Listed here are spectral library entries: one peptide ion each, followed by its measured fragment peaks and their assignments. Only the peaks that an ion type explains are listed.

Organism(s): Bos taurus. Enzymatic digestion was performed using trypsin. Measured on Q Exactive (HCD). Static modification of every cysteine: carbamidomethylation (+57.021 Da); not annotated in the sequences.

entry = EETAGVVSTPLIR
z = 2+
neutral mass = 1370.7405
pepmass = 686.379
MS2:
m/z 785.487: 1.00 [y7]
m/z 941.579: 0.52 [y9]
m/z 175.119: 0.26 [y1]
m/z 1012.611: 0.24 [y10]
m/z 884.553: 0.21 [y8]
m/z 470.188: 0.20 [b5-H2O]
m/z 342.129: 0.18 [b3-H2O]
m/z 413.167: 0.16 [b4-H2O]
m/z 599.385: 0.16 [y5]
m/z 1113.654: 0.15 [y11]
m/z 498.340: 0.14 [y4]
m/z 259.093: 0.13 [b2]
m/z 231.096: 0.10 [a2]
m/z 241.082: 0.10 [b2-H2O]
m/z 228.134: 0.10 [internal AGV]
m/z 668.316: 0.09 [b7-H2O]
m/z 587.267: 0.09 [b6]
m/z 329.180: 0.09 [internal TAGV]
m/z 360.141: 0.08 [b3]
m/z 158.093: 0.07 [y1-NH3]
END
Probability: 99%

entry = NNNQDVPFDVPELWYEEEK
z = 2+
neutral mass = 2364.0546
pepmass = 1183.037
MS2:
m/z 1680.782: 1.00 [y13]
m/z 1222.563: 0.50 [y9]
m/z 668.264: 0.27 [b6-NH3]
m/z 685.290: 0.21 [b6]
m/z 586.221: 0.18 [b5]
m/z 1321.628: 0.14 [y10]
m/z 883.384: 0.14 [y6]
m/z 697.302: 0.13 [y5]
m/z 569.195: 0.13 [b5-NH3]
m/z 229.093: 0.11 [b2]
m/z 471.195: 0.09 [b4]
m/z 358.136: 0.09 [internal NQD]
m/z 1436.666: 0.07 [y11]
m/z 996.464: 0.07 [y7]
m/z 1895.887: 0.06 [y15 iso1]
m/z 326.108: 0.06 [b3-NH3]
m/z 360.158: 0.06 [internal PFD]
m/z 1143.515: 0.05 [b10]
m/z 534.240: 0.05 [y4]
m/z 1126.493: 0.05 [b10-NH3]
m/z 657.296: 0.05 [a6]
m/z 1779.826: 0.05 [y14]
m/z 1663.783: 0.05 [y13-H2O iso1]
m/z 667.276: 0.04 [b6-H2O]
m/z 454.168: 0.04 [b4-NH3]
m/z 457.204: 0.04 [internal NQDV]
m/z 1662.774: 0.04 [y13-H2O]
m/z 472.180: 0.04 [internal NNQD]
m/z 1894.885: 0.04 [y15]
m/z 243.108: 0.04 [internal NQ]
m/z 459.223: 0.04 [internal DVPF]
m/z 1583.719: 0.03 [y12]
m/z 212.066: 0.03 [b2-NH3]
m/z 568.209: 0.03 [b5-H2O]
m/z 1125.510: 0.03 [y8]
m/z 1044.443: 0.03 [b9]
m/z 276.156: 0.02 [y2]
m/z 387.187: 0.02 [y3-H2O]
m/z 1205.546: 0.02 [y9-NH3]
m/z 147.112: 0.02 [y1]
m/z 1027.411: 0.02 [b9-NH3]
m/z 405.198: 0.02 [y3]
m/z 2005.898: 0.02 [y16-NH3]
m/z 244.093: 0.02 [internal QD]
END
Probability: 99%

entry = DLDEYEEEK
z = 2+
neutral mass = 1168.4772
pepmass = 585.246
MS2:
m/z 201.123: 1.00 [a2]
m/z 941.374: 0.56 [y7]
m/z 229.118: 0.22 [b2]
m/z 697.298: 0.22 [y5]
m/z 147.113: 0.14 [y1]
m/z 826.341: 0.13 [y6]
m/z 258.144: 0.10 [y2-H2O]
m/z 534.243: 0.10 [y4]
m/z 276.156: 0.09 [y2]
m/z 344.146: 0.07 [b3]
m/z 405.198: 0.06 [y3]
END
Probability: 99%

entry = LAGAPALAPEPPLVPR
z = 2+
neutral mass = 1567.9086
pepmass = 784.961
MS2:
m/z 904.529: 1.00 [y8]
m/z 678.430: 0.34 [y6]
m/z 1256.755: 0.34 [y12]
m/z 975.558: 0.30 [y9]
m/z 242.150: 0.24 [b3]
m/z 353.217: 0.23 [internal APAL]
m/z 282.180: 0.22 [internal PAL]
m/z 481.279: 0.12 [b6]
m/z 272.174: 0.11 [y2]
m/z 410.240: 0.10 [b5]
m/z 628.867: 0.10 [y12^2]
m/z 1088.662: 0.09 [y10]
m/z 594.357: 0.08 [b7]
m/z 185.128: 0.08 [b2]
m/z 157.134: 0.07 [a2]
m/z 175.120: 0.06 [y1]
m/z 452.764: 0.06 [y8^2]
END
Probability: 99%